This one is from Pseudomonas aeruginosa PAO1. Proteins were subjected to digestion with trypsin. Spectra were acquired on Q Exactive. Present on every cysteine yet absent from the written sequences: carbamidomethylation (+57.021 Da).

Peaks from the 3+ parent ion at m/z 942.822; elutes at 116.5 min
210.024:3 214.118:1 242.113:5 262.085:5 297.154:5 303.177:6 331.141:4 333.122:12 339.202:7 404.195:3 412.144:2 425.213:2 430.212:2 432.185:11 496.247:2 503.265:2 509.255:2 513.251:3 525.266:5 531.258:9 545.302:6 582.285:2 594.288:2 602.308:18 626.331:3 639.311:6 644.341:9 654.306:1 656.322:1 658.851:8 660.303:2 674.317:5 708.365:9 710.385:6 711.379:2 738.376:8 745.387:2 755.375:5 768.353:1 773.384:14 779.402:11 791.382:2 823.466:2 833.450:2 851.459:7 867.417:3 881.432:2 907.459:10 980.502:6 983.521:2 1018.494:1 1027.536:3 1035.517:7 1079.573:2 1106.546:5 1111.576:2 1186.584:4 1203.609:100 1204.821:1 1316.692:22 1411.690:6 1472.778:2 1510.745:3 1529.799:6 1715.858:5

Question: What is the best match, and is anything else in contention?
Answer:
1) TCAVVLEPIQGEGGVLPAQQAYLEGAR | 0.99

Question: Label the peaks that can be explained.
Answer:
| m/z | ion |
|---|---|
| 214.118 | GGV internal |
| 262.085 | b(2) |
| 297.154 | PAQ internal |
| 303.177 | y(3) |
| 331.141 | CAV internal |
| 333.122 | b(3) |
| 339.202 | PIQ internal |
| 404.195 | a(4) |
| 425.213 | PAQQ internal |
| 430.212 | CAVV internal |
| 432.185 | b(4) |
| 496.247 | PAQQA internal |
| 503.265 | a(5) |
| 509.255 | y(9)-H2O++ |
| 513.251 | b(5)-H2O |
| 525.266 | PIQGE internal |
| 531.258 | b(5) |
| 545.302 | y(5) |
| 582.285 | PIQGEG internal |
| 602.308 | y(11)++ |
| 626.331 | b(6)-H2O |
| 644.341 | b(6) |
| 658.851 | y(12)++ |
| 708.365 | y(6) |
| 745.387 | a(7) |
| 755.375 | b(7)-H2O |
| 773.384 | b(7) |
| 779.402 | y(7) |
| 907.459 | y(8) |
| 983.521 | b(9) |
| 1018.494 | y(9)-NH3 |
| 1027.536 | y(20)++ |
| 1035.517 | y(9) |
| 1106.546 | y(10) |
| 1111.576 | b(10) |
| 1186.584 | y(11)-NH3 |
| 1203.609 | y(11) |
| 1316.692 | y(12) |
| 1411.690 | b(14) |
| 1472.778 | y(14) |
| 1510.745 | b(15) |
| 1529.799 | y(15) |
| 1715.858 | y(17) |